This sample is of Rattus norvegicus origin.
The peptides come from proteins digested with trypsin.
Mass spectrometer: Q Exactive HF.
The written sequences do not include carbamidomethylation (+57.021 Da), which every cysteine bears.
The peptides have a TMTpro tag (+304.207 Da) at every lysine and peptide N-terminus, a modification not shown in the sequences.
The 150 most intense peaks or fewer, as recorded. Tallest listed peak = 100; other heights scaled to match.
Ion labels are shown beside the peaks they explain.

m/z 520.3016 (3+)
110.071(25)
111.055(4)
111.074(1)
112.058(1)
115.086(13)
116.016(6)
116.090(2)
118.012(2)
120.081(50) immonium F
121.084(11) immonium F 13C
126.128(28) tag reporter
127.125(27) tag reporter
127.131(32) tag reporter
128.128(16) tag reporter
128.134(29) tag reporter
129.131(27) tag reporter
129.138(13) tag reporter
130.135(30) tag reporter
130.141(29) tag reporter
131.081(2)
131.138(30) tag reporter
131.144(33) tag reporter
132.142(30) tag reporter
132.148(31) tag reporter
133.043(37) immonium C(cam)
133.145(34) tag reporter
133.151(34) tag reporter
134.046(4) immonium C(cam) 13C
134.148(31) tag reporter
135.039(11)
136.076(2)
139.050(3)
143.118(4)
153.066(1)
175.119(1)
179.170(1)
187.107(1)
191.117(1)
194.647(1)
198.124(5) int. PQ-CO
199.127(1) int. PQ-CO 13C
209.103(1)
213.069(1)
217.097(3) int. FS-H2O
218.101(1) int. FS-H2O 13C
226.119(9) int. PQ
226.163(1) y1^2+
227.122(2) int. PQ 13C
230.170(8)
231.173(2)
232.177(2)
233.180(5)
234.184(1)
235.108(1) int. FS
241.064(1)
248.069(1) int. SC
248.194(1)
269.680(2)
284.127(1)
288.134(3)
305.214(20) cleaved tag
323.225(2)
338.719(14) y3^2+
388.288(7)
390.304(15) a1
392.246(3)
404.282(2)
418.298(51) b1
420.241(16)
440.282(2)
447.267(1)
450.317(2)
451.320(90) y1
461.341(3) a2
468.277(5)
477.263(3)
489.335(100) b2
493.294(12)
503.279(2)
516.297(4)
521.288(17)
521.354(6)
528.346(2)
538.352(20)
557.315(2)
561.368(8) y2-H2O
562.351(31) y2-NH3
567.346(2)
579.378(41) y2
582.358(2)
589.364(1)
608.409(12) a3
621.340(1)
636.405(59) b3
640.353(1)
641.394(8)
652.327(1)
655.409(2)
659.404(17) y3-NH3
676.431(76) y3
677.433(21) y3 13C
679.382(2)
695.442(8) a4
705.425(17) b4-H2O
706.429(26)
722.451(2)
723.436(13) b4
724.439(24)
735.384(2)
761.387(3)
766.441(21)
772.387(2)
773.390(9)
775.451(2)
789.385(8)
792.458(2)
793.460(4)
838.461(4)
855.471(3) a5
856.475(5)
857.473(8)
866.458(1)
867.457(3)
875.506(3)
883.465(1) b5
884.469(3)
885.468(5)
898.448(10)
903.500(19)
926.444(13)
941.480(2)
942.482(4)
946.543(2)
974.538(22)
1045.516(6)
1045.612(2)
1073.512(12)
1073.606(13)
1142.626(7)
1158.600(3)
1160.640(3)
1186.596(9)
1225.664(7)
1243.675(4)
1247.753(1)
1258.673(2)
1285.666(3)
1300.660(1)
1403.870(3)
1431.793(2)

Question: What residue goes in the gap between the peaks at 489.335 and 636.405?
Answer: Measured gap 147.070 versus residue mass 147.068: a match to phenylalanine (F).

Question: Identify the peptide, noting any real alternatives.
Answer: IAFSCPQK
Probability correct: 99%
Lower-ranked matches: n/a

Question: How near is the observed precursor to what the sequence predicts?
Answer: Referenced to the computed m/z of 520.3018, the error is -0.3 ppm.

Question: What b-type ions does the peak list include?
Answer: b1, b2, b3, b4 and b5.

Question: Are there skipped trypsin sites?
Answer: No site was missed.